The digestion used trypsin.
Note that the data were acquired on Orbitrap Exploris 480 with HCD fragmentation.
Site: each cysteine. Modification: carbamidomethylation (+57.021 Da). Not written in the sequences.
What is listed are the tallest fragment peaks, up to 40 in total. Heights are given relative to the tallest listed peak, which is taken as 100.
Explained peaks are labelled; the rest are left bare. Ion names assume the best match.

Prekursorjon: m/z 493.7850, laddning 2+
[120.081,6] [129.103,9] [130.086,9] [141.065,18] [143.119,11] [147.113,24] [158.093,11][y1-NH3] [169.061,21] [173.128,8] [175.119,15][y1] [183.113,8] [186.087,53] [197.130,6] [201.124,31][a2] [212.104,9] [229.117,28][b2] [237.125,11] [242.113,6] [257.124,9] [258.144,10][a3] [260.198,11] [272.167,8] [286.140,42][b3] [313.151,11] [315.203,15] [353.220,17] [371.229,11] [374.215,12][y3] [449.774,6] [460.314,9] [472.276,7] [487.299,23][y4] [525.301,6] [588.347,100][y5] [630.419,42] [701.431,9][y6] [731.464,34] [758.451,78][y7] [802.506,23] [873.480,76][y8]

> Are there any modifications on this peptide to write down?
None to report.

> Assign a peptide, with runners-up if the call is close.
IDGITIQAR
ID confidence: 99%
Probably co-isolated: ANATGISLIK/2 at m/z 494.30, with 147.113: y1, 186.087: b2, 257.124: b3, 260.198: y2, 460.314: y4, 630.419: y6, 731.464: y7, 802.506: y8